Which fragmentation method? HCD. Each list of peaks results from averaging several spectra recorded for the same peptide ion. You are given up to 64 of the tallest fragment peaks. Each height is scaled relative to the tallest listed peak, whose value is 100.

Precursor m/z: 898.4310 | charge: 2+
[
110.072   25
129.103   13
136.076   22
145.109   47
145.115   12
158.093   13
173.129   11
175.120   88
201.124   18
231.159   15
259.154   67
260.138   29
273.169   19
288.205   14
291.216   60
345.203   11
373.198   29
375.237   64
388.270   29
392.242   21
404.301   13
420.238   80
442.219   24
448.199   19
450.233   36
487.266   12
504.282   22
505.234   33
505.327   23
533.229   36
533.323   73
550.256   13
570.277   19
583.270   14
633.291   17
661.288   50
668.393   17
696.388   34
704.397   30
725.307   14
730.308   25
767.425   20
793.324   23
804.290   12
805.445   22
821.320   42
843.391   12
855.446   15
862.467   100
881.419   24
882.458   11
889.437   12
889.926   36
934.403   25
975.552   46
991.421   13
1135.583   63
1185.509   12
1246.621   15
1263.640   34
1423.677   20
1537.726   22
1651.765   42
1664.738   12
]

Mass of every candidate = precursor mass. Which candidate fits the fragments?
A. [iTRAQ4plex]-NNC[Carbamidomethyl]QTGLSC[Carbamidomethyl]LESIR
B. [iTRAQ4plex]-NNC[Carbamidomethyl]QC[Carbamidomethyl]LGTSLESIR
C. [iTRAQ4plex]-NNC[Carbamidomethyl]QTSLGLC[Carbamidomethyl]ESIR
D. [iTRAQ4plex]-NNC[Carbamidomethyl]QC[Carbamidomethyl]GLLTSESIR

Choice B ([iTRAQ4plex]-NNC[Carbamidomethyl]QC[Carbamidomethyl]LGTSLESIR).

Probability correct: 99%
Peak identities: whole tag (145.109), y1-17 (158.093), int(SL-28) (173.129), y1 (175.120), int(SL) (201.124), a1 (231.159), b1 (259.154), y2 (288.205), a2 (345.203), b2 (373.198), y3 (375.237), y4 (504.282), a3 (505.234), b3 (533.229), a4 (633.291), b4 (661.288), y6 (704.397), a5 (793.324), b5-17 (804.290), y7 (805.445), b5 (821.320), y8 (862.467), parent-18(2+) (889.437), parent-17(2+) (889.926), b6 (934.403), y9 (975.552), b7 (991.421), y10 (1135.583), y11-17 (1246.621), y11 (1263.640), y12 (1423.677), y13 (1537.726)